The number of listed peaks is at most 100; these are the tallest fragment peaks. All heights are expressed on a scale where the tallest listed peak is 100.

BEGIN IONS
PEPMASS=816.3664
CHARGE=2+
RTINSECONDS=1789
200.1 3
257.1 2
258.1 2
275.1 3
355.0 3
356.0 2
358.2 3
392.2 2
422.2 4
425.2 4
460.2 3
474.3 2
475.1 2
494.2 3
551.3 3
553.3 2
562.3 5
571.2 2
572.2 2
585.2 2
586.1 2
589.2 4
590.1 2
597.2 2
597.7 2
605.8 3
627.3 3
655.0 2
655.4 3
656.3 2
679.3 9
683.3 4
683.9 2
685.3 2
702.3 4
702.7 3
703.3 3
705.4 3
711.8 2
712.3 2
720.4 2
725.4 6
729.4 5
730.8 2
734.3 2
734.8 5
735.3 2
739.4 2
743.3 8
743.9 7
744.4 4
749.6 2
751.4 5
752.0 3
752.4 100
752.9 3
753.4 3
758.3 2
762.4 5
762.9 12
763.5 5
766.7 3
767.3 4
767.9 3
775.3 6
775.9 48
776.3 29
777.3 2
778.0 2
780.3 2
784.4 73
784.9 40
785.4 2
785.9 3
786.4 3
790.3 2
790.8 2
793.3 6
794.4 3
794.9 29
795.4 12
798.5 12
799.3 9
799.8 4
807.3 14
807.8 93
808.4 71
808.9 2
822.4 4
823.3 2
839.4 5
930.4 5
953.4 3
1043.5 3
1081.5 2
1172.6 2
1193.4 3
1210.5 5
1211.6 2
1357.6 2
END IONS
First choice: (+43.01)-RMEELHNQEM(+15.99)QK, probability 55%
Observed mass: 1630.718 Da
Fragment assignments: 807.8 = precursor-18^2+; 808.4 = precursor-17^2+; 776.3 = y6-17; 679.3 = y5; 743.3 = b11^2+; 793.3 = y6; 775.3 = y6-18; 1210.5 = b9; 839.4 = b6; 930.4 = y7; 702.3 = b5; 589.2 = b4; 422.2 = y3; 822.4 = b6-17; 794.4 = y6 13C; 551.3 = y4; 953.4 = b7; 1193.4 = b9-17; 275.1 = y2; 200.1 = b1; 460.2 = b3; 1043.5 = y8; 1172.6 = y9; 572.2 = b4-17; 777.3 = y6-17 13C; 590.1 = b4 13C; 571.2 = b4-18; 685.3 = b5-17; 1081.5 = b8; 823.3 = b6-17 13C; 1357.6 = b10; 1211.6 = b9 13C

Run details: Organism of origin: Homo sapiens. Protease used: trypsin. The instrument in this experiment was Orbitrap Fusion Lumos; ions were fragmented by HCD. The fragment scans are low resolution (about ±0.5 m/z).